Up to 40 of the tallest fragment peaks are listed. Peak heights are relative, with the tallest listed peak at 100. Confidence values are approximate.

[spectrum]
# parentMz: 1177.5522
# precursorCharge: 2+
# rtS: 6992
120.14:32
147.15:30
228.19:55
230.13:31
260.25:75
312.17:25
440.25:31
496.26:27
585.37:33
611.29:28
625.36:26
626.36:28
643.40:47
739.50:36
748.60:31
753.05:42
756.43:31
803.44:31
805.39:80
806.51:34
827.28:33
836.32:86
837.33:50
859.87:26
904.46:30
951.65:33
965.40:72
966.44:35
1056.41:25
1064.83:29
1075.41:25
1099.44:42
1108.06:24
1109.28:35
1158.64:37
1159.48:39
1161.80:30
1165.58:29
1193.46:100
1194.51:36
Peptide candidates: {"(fo)-EMFREDEPMPLTSGEFAVLK": 0.30, "another sequence or form": 0.70}
Observed mass: 2353.090 Da
Fragment annotation: 120.14 (imm F) | 147.15 (y1) | 260.25 (y2) | 753.05 (b12^2) | 836.32 (b6) | 837.33 (b6 iso1) | 951.65 (y9) | 965.40 (b7) | 966.44 (b7 iso1) | 1161.80 (y11) | 1165.58 (a9) | 1193.46 (b9) | 1194.51 (b9 iso1)

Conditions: The peptides result from digestion with trypsin. Tandem mass spectra were obtained on Orbitrap Fusion by means of HCD fragmentation. Expect fragment mass errors of up to 0.5 m/z.